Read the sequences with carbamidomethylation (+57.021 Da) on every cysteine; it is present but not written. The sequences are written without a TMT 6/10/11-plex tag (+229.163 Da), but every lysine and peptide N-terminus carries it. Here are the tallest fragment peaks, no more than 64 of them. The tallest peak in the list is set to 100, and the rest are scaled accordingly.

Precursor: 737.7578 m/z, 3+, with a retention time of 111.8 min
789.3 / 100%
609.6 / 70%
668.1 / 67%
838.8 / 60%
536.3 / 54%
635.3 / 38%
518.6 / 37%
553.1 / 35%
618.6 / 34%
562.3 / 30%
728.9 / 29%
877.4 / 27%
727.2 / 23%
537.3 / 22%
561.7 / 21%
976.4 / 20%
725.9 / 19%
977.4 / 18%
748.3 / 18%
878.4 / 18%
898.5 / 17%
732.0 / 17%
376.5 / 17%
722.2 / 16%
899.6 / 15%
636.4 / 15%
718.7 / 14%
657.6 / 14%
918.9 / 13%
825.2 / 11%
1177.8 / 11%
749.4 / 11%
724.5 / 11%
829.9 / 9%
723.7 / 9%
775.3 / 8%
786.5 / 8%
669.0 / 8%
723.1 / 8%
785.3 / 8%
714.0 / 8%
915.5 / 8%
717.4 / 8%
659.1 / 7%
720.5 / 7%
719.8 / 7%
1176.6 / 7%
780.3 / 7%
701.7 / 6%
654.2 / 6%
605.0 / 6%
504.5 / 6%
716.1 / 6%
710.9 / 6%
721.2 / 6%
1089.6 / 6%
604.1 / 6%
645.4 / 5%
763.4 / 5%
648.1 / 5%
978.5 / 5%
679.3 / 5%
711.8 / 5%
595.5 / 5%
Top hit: DIQAQIHSIVELVCK, probability 0.99
PTMs: only the fixed ones
Theoretical neutral mass: 2210.2499 Da
Error: +0.8 ppm
Explained intensity: 58%
Bonds covered: 10 of 14
Fragment ions:
* 376.5 = y1
* 518.6 = b7^2+
* 536.3 = y2
* 537.3 = y2 isotope
* 562.3 = b8^2+
* 618.6 = b9^2+
* 635.3 = y3
* 636.4 = y3 isotope
* 657.6 = y9^2+
* 668.1 = b10^2+
* 714.0 = y10^2+
* 732.0 = prec-18^3+
* 748.3 = y4
* 749.4 = y4 isotope
* 785.3 = b5
* 789.3 = b12^2+
* 838.8 = b13^2+
* 877.4 = y5
* 878.4 = y5 isotope
* 898.5 = b6
* 918.9 = b14^2+
* 976.4 = y6
* 1089.6 = y7
* 1176.6 = y8

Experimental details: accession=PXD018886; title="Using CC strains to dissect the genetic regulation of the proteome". Source species: Mus musculus. Liver lysed in urea/EPPS, reduced, alkylated, Lys-C/trypsin digested, TMT11plex labelled with pooled reference channel, basic pH reversed-phase fractionation (12 of 24 fractions), nanoLC on Accucore C18, Orbitrap Fusion Lumos SPS-MS3. Conditions of this sample: material: liver; strain: Collaborative Cross inbred strains (mixed); mixed: 10 Collaborative Cross mice of both sexes plus pooled reference channel. Digestion protease: trypsin. The spectra come from Orbitrap Fusion Lumos, and fragmentation was by CID. Low-resolution MS/MS; allow 0.5 m/z on fragment masses.